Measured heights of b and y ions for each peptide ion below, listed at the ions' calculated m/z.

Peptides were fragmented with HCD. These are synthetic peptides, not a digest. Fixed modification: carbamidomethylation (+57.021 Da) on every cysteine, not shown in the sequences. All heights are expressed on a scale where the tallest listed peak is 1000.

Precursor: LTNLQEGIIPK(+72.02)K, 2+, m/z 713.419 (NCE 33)
147.113, 89 [y1]
215.139, 59 [b2]
329.182, 158 [b3]
347.229, 72 [y2]
442.266, 60 [b4]
444.282, 1000 [y3]
557.366, 113 [y4]
570.325, 17 [b5]
606.353, 27 [y10 2+]
699.367, 16 [b6]
727.471, 102 [y6]
756.389, 27 [b7]
856.514, 107 [y7]
869.473, 27 [b8]
984.572, 80 [y8]
1097.656, 40 [y9]
1211.699, 32 [y10]

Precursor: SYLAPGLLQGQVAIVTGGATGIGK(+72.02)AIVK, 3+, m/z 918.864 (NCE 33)
147.113, 464 [y1]
246.181, 222 [y2]
251.103, 875 [b2]
359.265, 135 [y3]
364.187, 1000 [b3]
430.302, 267 [y4]
435.224, 347 [b4]
572.340, 49 [y12 2+]
589.298, 107 [b6]
630.419, 101 [y5]
687.440, 441 [y6]
702.382, 74 [b7]
800.524, 152 [y7]
857.545, 520 [y8]
943.525, 70 [b9]
958.593, 407 [y9]
1029.630, 95 [y10]
1086.652, 286 [y11]
1128.605, 95 [b11]
1143.673, 514 [y12]
1160.684, 96 [y24 2+]
1227.673, 140 [b12]
1244.721, 516 [y13]
1298.710, 189 [b13]
1343.789, 254 [y14]
1456.873, 89 [y15]
1527.911, 64 [y16]

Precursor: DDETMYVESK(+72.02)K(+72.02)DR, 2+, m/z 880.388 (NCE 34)
175.119, 1000 [y1]
231.061, 331 [b2]
360.104, 167 [b3]
461.151, 281 [b4]
777.410, 443 [y5]
906.453, 801 [y6]
1005.521, 915 [y7]
1168.584, 926 [y8]
1299.625, 271 [y9]
1400.673, 166 [y10]

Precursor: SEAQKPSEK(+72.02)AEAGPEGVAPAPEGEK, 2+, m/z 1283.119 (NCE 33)
217.082, 501 [b2]
276.155, 39 [y2]
288.119, 247 [b3]
333.177, 186 [y3]
416.178, 204 [b4]
462.219, 68 [y4]
559.272, 1000 [y5]
630.309, 112 [y6]
641.325, 54 [b6]
727.362, 892 [y7]
728.357, 242 [b7]
798.399, 500 [y8]
954.489, 168 [y10]
1057.516, 64 [b9]
1075.534, 41 [y21 2+]
1128.553, 54 [b10]
1180.584, 141 [y12]
1237.606, 208 [y13]
1257.596, 71 [b11]
1308.643, 144 [y14]
1328.633, 73 [b12]
1385.654, 65 [b13]
1508.723, 78 [y16]
1668.771, 44 [b16]
1708.839, 44 [y17]
1767.840, 75 [b17]
1838.877, 82 [b18]

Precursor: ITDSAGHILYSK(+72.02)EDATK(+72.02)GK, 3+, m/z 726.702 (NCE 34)
147.113, 1000 [y1]
204.134, 648 [y2]
215.139, 976 [b2]
330.166, 354 [b3]
398.203, 288 [b8 2+]
404.250, 430 [y3]
505.298, 408 [y4]
536.277, 395 [b10 2+]
576.335, 528 [y5]
682.315, 775 [b7]
691.362, 595 [y6]
795.400, 411 [b8]
820.405, 657 [y7]
1020.521, 377 [y8]
1107.553, 543 [y9]
1270.616, 907 [y10]
1383.700, 960 [y11]

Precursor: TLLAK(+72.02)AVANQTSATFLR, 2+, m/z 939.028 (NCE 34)
175.119, 198 [y1]
215.139, 530 [b2]
288.203, 78 [y2]
328.223, 332 [b3]
399.260, 120 [b4]
435.271, 87 [y3]
536.319, 97 [y4]
599.376, 60 [b5]
607.356, 93 [y5]
670.413, 68 [b6]
694.388, 184 [y6]
795.430, 249 [b15 2+]
795.436, 249 [y7]
923.495, 155 [y8]
1037.537, 467 [y9]
1108.575, 1000 [y10]
1207.643, 664 [y11]
1278.680, 926 [y12]
1478.796, 291 [y13]
1549.833, 171 [y14]
1662.917, 52 [y15]

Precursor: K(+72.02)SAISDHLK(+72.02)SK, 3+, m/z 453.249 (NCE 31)
147.113, 1000 [y1]
234.145, 187 [y2]
280.158, 20 [b5 2+]
288.155, 213 [b2]
342.706, 190 [y5 2+]
359.193, 136 [b3]
406.201, 34 [b7 2+]
434.261, 259 [y3]
443.735, 242 [y7 2+]
500.277, 500 [y8 2+]
535.796, 87 [y9 2+]
547.345, 272 [y4]
559.309, 83 [b5]
579.312, 823 [y10 2+]
674.336, 46 [b6]
684.404, 155 [y5]
799.431, 21 [y6]
886.463, 254 [y7]
924.479, 161 [b8]
999.547, 45 [y8]

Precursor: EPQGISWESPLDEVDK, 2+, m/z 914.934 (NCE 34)
147.113, 141 [y1]
227.103, 37 [b2]
262.140, 246 [y2]
355.161, 47 [b3]
361.208, 133 [y3]
412.183, 78 [b4]
490.251, 261 [y4]
525.267, 67 [b5]
605.278, 254 [y5]
609.288, 17 [y10 2+]
612.299, 27 [b6]
718.362, 37 [y6]
798.378, 15 [b7]
815.415, 768 [y7]
902.447, 585 [y8]
927.421, 17 [b8]
1031.489, 324 [y9]
1217.568, 355 [y10]
1304.600, 1000 [y11]
1417.685, 51 [y12]
1474.706, 185 [y13]

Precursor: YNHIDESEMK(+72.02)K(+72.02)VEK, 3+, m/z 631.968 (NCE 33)
147.113, 643 [y1]
276.155, 266 [y2]
322.145, 51 [b5 2+]
375.224, 257 [y3]
388.232, 55 [y5 2+]
415.172, 364 [b3]
430.183, 42 [b7 2+]
453.752, 173 [y6 2+]
528.257, 229 [b4]
575.340, 526 [y4]
643.283, 233 [b5]
772.326, 216 [b6]
775.456, 684 [y5]
859.358, 153 [b7]
906.496, 469 [y6]
988.401, 1000 [b8]
1035.539, 99 [y7]
1119.441, 102 [b9]
1319.557, 101 [b10]

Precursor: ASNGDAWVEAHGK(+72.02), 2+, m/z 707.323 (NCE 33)
110.071, 211 [H immonium]
159.076, 222 [b2]
330.141, 124 [b4]
445.168, 155 [b5]
516.205, 65 [b6]
571.267, 59 [y10 2+]
613.294, 728 [y5]
628.289, 78 [y11 2+]
702.284, 77 [b7]
712.362, 1000 [y6]
898.442, 857 [y7]
969.479, 652 [y8]
1084.506, 212 [y9]
1141.527, 435 [y10]
1255.570, 87 [y11]

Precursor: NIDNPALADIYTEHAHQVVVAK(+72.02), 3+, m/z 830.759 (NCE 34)
110.071, 233 [y1 2+]
228.134, 1000 [b2]
343.161, 460 [b3]
457.204, 144 [b4]
554.257, 134 [b5]
645.844, 79 [y11 2+]
727.375, 108 [y12 2+]
841.431, 152 [y14 2+]
876.949, 340 [y15 2+]
924.442, 110 [b9]
933.491, 346 [y16 2+]
969.010, 149 [y17 2+]
1017.536, 516 [y18 2+]
1074.558, 97 [y19 2+]
1132.071, 148 [y20 2+]
1189.632, 131 [y10]
1290.680, 212 [y11]
1453.743, 269 [y12]
1681.854, 241 [y14]
1752.891, 231 [y15]